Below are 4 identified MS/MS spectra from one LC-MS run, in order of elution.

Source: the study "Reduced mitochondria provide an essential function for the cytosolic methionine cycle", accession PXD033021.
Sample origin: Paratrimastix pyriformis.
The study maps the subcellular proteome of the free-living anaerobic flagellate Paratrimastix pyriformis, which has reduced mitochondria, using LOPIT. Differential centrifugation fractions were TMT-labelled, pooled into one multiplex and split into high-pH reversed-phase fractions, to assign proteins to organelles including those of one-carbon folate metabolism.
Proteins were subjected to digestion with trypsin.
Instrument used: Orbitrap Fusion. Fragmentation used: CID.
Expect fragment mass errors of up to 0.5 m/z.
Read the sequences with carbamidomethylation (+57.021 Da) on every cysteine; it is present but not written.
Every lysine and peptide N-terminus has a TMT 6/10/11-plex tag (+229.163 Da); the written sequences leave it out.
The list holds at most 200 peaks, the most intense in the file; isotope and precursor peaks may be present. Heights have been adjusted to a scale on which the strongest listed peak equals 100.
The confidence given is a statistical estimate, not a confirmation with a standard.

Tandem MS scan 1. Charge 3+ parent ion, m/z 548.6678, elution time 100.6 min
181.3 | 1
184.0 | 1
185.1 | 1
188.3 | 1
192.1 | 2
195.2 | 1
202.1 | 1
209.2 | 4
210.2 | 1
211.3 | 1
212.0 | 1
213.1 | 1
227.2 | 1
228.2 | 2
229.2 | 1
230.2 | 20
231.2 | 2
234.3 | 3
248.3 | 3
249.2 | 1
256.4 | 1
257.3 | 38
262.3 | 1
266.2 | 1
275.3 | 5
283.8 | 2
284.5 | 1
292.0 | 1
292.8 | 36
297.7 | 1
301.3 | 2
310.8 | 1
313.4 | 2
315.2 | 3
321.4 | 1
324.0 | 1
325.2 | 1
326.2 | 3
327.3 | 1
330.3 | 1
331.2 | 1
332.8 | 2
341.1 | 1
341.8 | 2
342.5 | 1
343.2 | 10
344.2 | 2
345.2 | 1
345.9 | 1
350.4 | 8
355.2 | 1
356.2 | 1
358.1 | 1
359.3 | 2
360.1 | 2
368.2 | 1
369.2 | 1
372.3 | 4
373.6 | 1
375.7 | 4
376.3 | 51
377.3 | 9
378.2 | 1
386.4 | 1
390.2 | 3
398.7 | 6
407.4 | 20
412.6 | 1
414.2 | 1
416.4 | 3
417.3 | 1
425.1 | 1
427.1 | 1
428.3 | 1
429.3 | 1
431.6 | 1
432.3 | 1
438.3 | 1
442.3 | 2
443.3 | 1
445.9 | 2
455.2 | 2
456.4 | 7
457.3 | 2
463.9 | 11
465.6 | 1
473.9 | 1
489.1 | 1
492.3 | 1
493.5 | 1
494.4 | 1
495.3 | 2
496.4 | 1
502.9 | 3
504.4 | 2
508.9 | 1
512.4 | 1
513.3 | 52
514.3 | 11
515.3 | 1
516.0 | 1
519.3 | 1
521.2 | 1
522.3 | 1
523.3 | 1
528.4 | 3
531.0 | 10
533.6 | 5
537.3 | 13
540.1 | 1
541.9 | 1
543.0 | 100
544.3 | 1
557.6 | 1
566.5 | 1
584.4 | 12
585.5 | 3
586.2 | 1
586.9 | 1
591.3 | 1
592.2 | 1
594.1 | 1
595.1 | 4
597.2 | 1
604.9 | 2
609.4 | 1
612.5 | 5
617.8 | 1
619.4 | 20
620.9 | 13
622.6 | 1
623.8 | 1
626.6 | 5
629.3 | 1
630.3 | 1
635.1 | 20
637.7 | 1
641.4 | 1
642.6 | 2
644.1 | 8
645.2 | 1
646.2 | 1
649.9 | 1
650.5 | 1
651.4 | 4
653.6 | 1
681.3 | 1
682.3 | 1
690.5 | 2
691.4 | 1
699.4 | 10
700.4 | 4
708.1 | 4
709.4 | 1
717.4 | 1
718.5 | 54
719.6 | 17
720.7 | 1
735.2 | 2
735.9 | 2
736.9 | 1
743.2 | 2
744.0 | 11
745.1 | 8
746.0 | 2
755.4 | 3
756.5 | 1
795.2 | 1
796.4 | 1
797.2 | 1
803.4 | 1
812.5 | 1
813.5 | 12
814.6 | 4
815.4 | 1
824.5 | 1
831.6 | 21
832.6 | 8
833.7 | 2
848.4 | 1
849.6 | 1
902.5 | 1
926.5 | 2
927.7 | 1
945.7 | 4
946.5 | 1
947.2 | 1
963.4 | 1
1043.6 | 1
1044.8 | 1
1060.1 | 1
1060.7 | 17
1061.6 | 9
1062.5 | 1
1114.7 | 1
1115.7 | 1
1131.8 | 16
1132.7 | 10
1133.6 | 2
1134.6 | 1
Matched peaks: y1 +K at 376.3, y2 +H at 513.3, y2(2+) at 257.3, y3 +A at 584.4, y3(2+) at 292.8, y4 +D at 699.4, y4(2+) at 350.4, y5 +N at 813.5, y6(2+) +I at 463.9, y8(2+) +YV at 595.1, y9(2+) +L at 651.4, b1 +L at 343.2, b2 +L at 456.4, b3 +Y at 619.4, b4 +V at 718.5, b5 +I at 831.6, b5(2+) at 416.4, b6 +N at 945.7, b7 +D at 1060.7, b7(2+) at 531.0, b8 +A at 1131.8, b9(2+) +H at 635.1, y1-NH3 at 359.3, y2-H2O at 495.3, y7-H2O(2+) at 504.4, a1 at 315.2, y5(2+) or b5-H2O(2+) at 407.4, precursor-H2O(3+) at 543.0, y1 isotope at 377.3, b2 isotope at 457.3, y2 isotope at 514.3, y3 isotope at 585.5, b4 isotope at 719.6, y5 isotope at 814.6, b5 isotope at 832.6, b6 isotope at 946.5, b7 isotope at 1061.6, b8 isotope at 1132.7
Peptide: LLYVINDAHK
Confidence: 99%
Share of listed intensity explained: 70% | Order not fixed by the main ion series: none

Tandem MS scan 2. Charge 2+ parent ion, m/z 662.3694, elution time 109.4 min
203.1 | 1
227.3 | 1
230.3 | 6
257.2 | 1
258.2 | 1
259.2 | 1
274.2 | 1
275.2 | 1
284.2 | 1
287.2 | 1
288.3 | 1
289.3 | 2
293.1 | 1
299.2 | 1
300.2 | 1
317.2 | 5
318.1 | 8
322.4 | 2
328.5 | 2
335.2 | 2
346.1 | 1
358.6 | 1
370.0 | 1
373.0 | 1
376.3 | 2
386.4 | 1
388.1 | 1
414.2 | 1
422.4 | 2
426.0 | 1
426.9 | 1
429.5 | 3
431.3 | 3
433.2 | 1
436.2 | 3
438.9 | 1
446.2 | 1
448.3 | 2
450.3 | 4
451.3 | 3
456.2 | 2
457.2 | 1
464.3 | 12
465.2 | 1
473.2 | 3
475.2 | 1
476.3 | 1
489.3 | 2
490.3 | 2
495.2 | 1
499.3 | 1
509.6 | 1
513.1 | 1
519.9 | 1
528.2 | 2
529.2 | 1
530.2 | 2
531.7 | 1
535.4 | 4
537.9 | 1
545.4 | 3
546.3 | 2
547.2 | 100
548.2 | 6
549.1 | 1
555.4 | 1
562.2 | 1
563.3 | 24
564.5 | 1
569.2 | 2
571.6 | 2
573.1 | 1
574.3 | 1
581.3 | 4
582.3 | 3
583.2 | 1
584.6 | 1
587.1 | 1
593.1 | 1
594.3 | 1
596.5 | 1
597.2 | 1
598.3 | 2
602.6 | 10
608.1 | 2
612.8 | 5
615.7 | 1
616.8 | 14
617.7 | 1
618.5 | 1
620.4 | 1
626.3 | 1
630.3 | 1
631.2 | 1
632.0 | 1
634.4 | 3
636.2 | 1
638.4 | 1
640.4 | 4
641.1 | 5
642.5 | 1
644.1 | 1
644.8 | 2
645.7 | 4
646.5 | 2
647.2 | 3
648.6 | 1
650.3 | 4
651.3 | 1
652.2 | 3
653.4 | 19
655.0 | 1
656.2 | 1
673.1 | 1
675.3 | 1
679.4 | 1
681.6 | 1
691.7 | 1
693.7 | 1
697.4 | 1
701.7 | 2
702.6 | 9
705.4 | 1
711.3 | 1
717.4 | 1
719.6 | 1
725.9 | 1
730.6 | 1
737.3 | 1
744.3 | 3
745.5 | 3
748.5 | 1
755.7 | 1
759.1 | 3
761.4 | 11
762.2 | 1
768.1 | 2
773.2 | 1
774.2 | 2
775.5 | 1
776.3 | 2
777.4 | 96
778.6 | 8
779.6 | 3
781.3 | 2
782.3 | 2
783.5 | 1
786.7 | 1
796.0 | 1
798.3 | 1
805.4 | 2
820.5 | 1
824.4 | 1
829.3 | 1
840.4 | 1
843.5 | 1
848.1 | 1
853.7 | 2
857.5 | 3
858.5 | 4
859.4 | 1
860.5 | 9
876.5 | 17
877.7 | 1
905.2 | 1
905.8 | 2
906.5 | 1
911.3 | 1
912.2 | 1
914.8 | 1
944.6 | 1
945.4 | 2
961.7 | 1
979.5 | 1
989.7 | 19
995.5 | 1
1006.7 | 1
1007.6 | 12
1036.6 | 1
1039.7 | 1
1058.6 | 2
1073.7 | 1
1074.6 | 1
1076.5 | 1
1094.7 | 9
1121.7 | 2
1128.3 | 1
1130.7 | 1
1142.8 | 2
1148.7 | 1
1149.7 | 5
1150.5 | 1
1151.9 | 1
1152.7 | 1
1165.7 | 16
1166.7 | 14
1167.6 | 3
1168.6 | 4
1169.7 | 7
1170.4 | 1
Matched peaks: y3 +ICR at 448.3, y4 +V at 547.2, y6 +VD at 761.4, y7 +V at 860.5, y8 +F at 1007.6, b2 +SF at 464.3, b3 +V at 563.3, b5 +VD at 777.4, b6 +V at 876.5, b7 +I at 989.7, b8 +C at 1149.7, y2-NH3 at 318.1, y3-NH3 at 431.3, y4-NH3 at 530.2, y6-NH3 at 744.3, b3-H2O at 545.4, b6-H2O at 858.5, a2 at 436.2, a3 at 535.4, a4 at 634.4, precursor-H2O(2+) at 653.4, b2 isotope at 465.2, y4 isotope at 548.2, b3 isotope at 564.5, y6 isotope at 762.2, b5 isotope at 778.6, b6-H2O isotope at 859.4, b6 isotope at 877.7, b8 isotope at 1150.5
Peptide: SFVVDVICR
Confidence: 99%
Share of listed intensity explained: 55% | Order not fixed by the main ion series: V4-D5

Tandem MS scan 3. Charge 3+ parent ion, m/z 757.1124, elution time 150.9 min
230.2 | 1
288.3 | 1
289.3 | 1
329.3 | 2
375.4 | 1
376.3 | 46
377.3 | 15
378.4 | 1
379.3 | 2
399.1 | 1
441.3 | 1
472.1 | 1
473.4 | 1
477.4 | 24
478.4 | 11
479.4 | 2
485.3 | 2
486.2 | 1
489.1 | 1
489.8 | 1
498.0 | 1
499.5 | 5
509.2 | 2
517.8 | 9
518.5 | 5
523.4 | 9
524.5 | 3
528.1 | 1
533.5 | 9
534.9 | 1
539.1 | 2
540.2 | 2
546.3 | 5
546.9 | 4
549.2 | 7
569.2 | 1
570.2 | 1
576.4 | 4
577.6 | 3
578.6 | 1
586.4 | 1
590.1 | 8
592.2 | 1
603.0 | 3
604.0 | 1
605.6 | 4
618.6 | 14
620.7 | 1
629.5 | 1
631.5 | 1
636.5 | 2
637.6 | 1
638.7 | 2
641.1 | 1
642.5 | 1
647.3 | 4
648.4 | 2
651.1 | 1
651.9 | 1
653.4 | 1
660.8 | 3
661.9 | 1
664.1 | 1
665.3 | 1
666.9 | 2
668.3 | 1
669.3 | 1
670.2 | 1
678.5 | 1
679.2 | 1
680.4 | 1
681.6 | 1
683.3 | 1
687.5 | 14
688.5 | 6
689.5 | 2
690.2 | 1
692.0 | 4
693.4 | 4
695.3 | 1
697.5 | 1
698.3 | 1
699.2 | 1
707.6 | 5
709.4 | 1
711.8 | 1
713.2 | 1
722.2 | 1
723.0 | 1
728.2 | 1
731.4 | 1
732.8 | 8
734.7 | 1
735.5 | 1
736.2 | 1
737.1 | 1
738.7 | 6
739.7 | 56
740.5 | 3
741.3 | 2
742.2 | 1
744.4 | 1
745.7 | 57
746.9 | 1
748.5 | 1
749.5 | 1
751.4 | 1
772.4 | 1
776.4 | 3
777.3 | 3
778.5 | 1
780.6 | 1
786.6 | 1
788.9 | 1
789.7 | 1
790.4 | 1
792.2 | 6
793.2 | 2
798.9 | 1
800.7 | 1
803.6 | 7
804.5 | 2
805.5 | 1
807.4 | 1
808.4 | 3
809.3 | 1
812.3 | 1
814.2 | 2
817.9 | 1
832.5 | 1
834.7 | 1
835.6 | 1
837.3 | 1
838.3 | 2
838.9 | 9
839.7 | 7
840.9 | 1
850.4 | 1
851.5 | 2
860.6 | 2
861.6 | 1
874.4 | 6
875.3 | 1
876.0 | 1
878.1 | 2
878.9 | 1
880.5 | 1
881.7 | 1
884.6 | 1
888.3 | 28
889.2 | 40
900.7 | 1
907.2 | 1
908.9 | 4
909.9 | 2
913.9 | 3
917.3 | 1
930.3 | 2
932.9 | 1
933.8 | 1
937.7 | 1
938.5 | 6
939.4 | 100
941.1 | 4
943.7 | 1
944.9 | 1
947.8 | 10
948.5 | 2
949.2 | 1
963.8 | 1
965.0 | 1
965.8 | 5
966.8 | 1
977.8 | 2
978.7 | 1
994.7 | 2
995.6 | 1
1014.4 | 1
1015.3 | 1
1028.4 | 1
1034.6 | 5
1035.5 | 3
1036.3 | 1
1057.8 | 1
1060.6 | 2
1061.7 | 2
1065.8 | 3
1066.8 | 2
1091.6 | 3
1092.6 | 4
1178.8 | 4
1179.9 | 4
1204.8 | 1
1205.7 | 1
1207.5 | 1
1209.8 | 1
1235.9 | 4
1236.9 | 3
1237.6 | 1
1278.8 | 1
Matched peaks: y1 +K at 376.3, y2 +F at 523.4, y7 at 1034.6, y7(2+) at 517.8, y8 +G at 1091.6, y9(2+) +L at 603.0, y10(2+) +A at 638.7, y13(2+) +PPL at 792.2, b5 at 687.5, b9 at 1065.8, b9(2+) at 533.5, b10 +L at 1178.8, b10(2+) at 590.1, b11 +G at 1235.9, b11(2+) at 618.6, b17(2+) at 947.8, y1 isotope at 377.3, b5 isotope at 688.5, y7 isotope at 1035.5, b9 isotope at 1066.8, b10 isotope at 1179.9, b11 isotope at 1236.9
Peptide: ALSSVPPLALGPEGDLFK
Confidence: 90%
Share of listed intensity explained: 23% | Order not fixed by the main ion series: A1-V5, P6-L8, P12-L16

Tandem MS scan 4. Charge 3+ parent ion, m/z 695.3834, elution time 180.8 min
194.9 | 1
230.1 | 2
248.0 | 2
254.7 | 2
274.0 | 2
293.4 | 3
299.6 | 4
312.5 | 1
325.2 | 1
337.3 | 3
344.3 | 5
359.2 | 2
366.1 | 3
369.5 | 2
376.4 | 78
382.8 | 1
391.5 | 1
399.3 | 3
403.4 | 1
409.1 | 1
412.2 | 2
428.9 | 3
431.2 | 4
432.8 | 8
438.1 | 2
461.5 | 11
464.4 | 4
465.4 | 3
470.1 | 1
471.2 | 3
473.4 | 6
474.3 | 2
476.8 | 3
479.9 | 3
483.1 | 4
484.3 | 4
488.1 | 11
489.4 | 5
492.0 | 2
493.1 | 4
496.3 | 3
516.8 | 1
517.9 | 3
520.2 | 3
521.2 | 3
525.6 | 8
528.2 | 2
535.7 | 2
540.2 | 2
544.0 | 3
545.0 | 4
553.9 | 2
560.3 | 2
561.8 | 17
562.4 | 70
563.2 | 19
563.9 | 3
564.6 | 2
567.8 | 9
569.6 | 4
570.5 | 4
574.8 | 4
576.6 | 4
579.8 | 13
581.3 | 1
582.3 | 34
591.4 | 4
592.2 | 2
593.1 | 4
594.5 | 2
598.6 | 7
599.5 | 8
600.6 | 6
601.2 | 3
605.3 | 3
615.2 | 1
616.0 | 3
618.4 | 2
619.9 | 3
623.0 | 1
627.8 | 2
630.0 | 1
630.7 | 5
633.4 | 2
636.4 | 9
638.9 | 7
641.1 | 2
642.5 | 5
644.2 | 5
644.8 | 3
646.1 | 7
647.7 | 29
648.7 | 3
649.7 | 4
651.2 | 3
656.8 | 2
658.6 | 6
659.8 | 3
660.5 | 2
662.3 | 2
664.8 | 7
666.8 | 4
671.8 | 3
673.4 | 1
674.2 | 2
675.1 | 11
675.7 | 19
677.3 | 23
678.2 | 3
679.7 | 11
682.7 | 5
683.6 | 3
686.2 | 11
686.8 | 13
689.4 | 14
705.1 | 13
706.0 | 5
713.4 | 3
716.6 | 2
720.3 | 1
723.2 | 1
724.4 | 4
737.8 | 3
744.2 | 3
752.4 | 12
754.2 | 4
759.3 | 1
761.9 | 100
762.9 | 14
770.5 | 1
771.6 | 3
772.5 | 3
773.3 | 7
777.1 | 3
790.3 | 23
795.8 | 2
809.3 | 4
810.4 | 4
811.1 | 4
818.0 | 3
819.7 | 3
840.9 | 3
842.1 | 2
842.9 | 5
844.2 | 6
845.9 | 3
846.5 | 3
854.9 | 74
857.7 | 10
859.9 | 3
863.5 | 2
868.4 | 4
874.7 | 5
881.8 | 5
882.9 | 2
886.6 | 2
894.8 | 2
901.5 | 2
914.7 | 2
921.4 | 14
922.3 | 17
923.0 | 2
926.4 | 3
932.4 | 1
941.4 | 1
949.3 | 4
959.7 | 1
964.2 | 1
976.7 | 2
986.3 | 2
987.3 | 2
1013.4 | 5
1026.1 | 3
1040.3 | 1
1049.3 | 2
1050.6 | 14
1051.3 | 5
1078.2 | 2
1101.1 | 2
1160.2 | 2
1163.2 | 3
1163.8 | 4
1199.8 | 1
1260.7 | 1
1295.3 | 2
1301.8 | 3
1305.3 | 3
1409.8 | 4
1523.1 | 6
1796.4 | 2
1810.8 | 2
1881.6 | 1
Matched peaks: y1 +K at 376.4, y2 +W at 562.4, y4 +DL at 790.3, y5 +M at 921.4, y5(2+) at 461.5, b4 at 752.4, b5 +G at 809.3, b6 +L at 922.3, b7 +Q at 1050.6, b9(2+) +LM at 647.7, b10 +D at 1409.8, b10(2+) at 705.1, b11(2+) +L at 761.9, b12(2+) +W at 854.9, a2 at 496.3, b8(2+) or y7(2+) at 582.3, precursor-H2O(3+) at 689.4
Peptide: YMDLGLQLMDLWK
Confidence: 99%
Share of listed intensity explained: 43% | Order not fixed by the main ion series: Y1-L4